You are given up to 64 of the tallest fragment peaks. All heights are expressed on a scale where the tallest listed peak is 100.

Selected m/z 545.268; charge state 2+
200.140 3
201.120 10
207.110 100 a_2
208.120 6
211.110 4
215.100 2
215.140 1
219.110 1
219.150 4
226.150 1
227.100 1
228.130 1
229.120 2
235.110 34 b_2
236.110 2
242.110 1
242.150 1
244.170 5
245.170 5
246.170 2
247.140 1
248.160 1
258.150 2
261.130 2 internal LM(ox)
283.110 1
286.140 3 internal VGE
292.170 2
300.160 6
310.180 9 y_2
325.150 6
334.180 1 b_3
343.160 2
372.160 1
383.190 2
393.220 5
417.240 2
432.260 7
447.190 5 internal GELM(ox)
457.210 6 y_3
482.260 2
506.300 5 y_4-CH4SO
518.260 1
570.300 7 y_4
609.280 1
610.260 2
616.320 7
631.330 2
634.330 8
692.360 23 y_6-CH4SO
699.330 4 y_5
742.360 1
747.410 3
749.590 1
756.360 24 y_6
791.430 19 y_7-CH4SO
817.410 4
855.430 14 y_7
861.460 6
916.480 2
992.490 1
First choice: SFVGELM(ox)YK
Posterior probability: 99%
Molecular formula: C50H76N10O15S; Intensity explained: 66%; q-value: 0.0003; Source protein: Electrogenic aspartate/glutamate antiporter SLC25A13, mitochondrial (Slc25a13, F1LZW6); Organism: Rattus norvegicus; Neutral mass: 1088.521 Da

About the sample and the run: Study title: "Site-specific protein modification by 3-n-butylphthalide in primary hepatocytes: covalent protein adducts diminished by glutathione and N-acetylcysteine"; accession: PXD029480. The sample originates from Rattus norvegicus. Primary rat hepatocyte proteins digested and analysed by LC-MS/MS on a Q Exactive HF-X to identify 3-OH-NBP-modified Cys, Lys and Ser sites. The enzyme used for digestion was trypsin. Instrument: Q Exactive HF-X.